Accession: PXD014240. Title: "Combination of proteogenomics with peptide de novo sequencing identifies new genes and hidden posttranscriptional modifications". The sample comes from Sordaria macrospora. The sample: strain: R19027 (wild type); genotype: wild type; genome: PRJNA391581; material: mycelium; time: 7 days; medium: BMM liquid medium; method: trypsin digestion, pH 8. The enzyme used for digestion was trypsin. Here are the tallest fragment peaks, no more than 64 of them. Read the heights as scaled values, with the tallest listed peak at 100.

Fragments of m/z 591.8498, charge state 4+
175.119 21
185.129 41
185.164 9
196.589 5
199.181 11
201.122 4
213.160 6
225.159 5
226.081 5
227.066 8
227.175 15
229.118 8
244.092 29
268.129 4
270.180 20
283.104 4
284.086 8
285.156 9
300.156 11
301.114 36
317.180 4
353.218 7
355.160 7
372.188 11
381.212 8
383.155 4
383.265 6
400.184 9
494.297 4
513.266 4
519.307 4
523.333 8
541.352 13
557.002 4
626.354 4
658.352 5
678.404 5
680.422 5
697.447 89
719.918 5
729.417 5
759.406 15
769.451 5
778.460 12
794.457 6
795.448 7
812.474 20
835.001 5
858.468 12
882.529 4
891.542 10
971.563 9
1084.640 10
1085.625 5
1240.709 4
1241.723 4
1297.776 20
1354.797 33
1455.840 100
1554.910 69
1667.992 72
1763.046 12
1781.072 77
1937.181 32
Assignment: ALDQGVLLVTGPFKIN[Deamidated]GVPLRR, probability 0.99
Modified residues: deamidation on N16; Elemental formula: C108H182N30O29; Theoretical neutral mass: 2363.3689 Da; Intensity explained: 78%; Backbone bonds with an ion: 13 of 21; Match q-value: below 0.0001; Measured neutral mass: 2363.370 Da
Annotated peaks:
175.119	y1
541.352	y4
697.447	y6
812.474	y7
1297.776	y11
1354.797	y12
1455.840	y13
1554.910	y14
1667.992	y15
1781.072	y16
1937.181	y18
185.129	b2
300.156	b3
680.422	y6-NH3
795.448	y7-NH3
719.918	y13-NH3++
769.451	y14-NH3++
882.529	y16-NH3++
185.164	int VL-CO
199.181	int LL-CO
201.122	int VT
213.160	int VL
227.175	int LL
229.118	int LD
244.092	int DQ
270.180	int GVL
285.156	int QGV
301.114	int DQG
383.265	int GVLL
400.184	int DQGV
658.352	int PFKIN[Deamidated]G